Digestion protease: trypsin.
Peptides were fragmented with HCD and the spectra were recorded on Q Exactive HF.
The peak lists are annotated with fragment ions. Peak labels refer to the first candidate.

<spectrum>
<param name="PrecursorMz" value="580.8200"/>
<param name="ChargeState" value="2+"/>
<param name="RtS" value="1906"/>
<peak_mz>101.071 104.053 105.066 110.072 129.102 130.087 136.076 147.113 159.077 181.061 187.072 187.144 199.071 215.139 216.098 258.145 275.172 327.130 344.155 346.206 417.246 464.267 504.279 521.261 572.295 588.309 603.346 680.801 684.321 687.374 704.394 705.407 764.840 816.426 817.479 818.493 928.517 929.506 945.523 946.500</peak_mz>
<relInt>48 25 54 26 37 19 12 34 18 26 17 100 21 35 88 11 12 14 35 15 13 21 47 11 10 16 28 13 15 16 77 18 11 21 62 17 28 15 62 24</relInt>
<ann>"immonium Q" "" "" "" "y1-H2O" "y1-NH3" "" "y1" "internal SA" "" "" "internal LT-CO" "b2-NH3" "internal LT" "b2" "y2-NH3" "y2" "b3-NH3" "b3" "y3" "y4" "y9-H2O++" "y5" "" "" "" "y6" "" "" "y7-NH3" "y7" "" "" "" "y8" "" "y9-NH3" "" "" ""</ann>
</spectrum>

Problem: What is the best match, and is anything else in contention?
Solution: {"SQQLTVSAAQK": "secure"}

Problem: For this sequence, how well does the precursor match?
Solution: Against the calculated m/z of 580.8171, the error is +4.9 ppm.

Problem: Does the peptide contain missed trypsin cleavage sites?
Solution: Zero.

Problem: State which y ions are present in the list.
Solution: y1, y2, y3, y4, y5, y6, y7 and y8.

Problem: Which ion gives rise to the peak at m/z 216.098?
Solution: m/z 216.098 is due to b2, that is, the first 2 residues (SQ), charge 1+.